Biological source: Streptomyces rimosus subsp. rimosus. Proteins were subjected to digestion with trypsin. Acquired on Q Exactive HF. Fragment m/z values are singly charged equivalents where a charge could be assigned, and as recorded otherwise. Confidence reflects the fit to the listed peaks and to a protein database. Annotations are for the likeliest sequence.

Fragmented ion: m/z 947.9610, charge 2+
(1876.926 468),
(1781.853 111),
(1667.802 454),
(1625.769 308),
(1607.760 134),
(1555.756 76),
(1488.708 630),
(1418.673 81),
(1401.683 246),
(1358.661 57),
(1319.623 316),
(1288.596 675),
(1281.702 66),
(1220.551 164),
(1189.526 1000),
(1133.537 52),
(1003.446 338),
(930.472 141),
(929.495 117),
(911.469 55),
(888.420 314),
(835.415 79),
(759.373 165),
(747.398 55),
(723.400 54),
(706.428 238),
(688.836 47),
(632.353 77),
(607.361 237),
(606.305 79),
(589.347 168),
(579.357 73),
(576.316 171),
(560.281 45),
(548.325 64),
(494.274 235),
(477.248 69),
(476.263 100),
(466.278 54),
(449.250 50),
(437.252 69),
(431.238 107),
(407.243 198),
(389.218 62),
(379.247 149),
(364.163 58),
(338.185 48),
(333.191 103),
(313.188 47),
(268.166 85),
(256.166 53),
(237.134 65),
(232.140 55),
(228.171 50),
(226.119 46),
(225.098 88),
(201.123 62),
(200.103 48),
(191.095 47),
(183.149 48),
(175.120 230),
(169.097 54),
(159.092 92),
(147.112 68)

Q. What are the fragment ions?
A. 147.112 y1 | 333.191 y2 | 606.305 y4 | 1133.537 y9 | 1220.551 y10 | 1319.623 y11 | 1418.673 y12 | 1555.756 y13 | 1781.853 y15 | 477.248 b4 | 576.316 b5 | 688.836 b13++ | 1401.683 y12-NH3 | 1358.661 b13-H2O | 183.149 a2 | 449.250 a4 | 548.325 a5 | 159.092 immonium W

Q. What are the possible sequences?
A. LPEHVVSGAHFDSWWK
Confidence in the match: confident

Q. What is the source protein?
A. ATP-dependent RNA helicase HrpB (hrpB1, A0ABY3Z524), residues 828 to 843.

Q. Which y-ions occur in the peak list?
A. y1, y2, y4, y9, y10, y11, y12, y13 and y15.

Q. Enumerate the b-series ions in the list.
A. b4, b5 and b13.